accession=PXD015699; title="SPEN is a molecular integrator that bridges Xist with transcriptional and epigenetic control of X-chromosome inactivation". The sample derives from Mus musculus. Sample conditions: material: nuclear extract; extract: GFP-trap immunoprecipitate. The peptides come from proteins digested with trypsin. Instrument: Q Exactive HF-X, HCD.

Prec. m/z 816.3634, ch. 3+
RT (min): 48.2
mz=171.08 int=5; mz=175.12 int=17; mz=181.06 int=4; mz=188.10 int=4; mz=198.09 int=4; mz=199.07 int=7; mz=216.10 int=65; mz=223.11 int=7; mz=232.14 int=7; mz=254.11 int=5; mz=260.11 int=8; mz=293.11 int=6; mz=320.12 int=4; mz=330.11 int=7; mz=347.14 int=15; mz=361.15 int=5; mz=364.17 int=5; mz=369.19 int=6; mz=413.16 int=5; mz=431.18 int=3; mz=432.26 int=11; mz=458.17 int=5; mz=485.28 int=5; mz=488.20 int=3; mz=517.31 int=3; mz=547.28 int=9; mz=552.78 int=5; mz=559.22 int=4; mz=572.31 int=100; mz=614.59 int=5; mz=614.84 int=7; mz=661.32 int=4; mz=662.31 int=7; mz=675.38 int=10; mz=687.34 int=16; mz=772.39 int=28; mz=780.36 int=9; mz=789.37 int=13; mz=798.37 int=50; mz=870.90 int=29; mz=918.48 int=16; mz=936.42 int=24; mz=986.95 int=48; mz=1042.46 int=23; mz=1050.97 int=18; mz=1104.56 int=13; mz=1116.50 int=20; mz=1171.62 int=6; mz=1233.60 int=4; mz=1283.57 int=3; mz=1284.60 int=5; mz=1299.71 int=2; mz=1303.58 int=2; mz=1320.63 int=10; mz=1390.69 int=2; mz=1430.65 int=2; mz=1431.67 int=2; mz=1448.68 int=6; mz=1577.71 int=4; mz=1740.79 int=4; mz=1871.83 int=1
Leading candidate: TNMQTMYEQSEWGWKDREK
Estimated confidence: 99%
Alternatives: nothing close
Modified residues: none; Formula: C105H155N29O35S2; Monoisotopic mass: 2446.0682 Da; Backbone bonds with an ion: 14 of 18; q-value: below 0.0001; Measured neutral mass: 2446.068 Da
Peak labels:
mz=171.08 int=5 assignment=?; mz=175.12 int=17 assignment=?; mz=181.06 int=4 assignment=?; mz=188.10 int=4 assignment=a2; mz=198.09 int=4 assignment=b2-18; mz=199.07 int=7 assignment=b2-17; mz=216.10 int=65 assignment=b2; mz=223.11 int=7 assignment=?; mz=232.14 int=7 assignment=?; mz=254.11 int=5 assignment=?; mz=260.11 int=8 assignment=int(MQ); mz=293.11 int=6 assignment=int(YE); mz=320.12 int=4 assignment=?; mz=330.11 int=7 assignment=b3-17; mz=347.14 int=15 assignment=b3; mz=361.15 int=5 assignment=int(MQT); mz=364.17 int=5 assignment=?; mz=369.19 int=6 assignment=?; mz=413.16 int=5 assignment=?; mz=431.18 int=3 assignment=?; mz=432.26 int=11 assignment=y3; mz=458.17 int=5 assignment=b4-17; mz=485.28 int=5 assignment=?; mz=488.20 int=3 assignment=?; mz=517.31 int=3 assignment=?; mz=547.28 int=9 assignment=y4; mz=552.78 int=5 assignment=y8^2; mz=559.22 int=4 assignment=b5-17; mz=572.31 int=100 assignment=?; mz=614.59 int=5 assignment=?; mz=614.84 int=7 assignment=?; mz=661.32 int=4 assignment=?; mz=662.31 int=7 assignment=?; mz=675.38 int=10 assignment=y5; mz=687.34 int=16 assignment=?; mz=772.39 int=28 assignment=?; mz=780.36 int=9 assignment=y12-18^2; mz=789.37 int=13 assignment=y12^2; mz=798.37 int=50 assignment=?; mz=870.90 int=29 assignment=y13^2; mz=918.48 int=16 assignment=y7; mz=936.42 int=24 assignment=y14^2; mz=986.95 int=48 assignment=y15^2; mz=1042.46 int=23 assignment=y16-17^2; mz=1050.97 int=18 assignment=y16^2; mz=1104.56 int=13 assignment=y8; mz=1116.50 int=20 assignment=y17^2; mz=1171.62 int=6 assignment=?; mz=1233.60 int=4 assignment=y9; mz=1283.57 int=3 assignment=?; mz=1284.60 int=5 assignment=?; mz=1299.71 int=2 assignment=?; mz=1303.58 int=2 assignment=?; mz=1320.63 int=10 assignment=y10; mz=1390.69 int=2 assignment=?; mz=1430.65 int=2 assignment=?; mz=1431.67 int=2 assignment=y11-17; mz=1448.68 int=6 assignment=y11; mz=1577.71 int=4 assignment=y12; mz=1740.79 int=4 assignment=y13; mz=1871.83 int=1 assignment=y14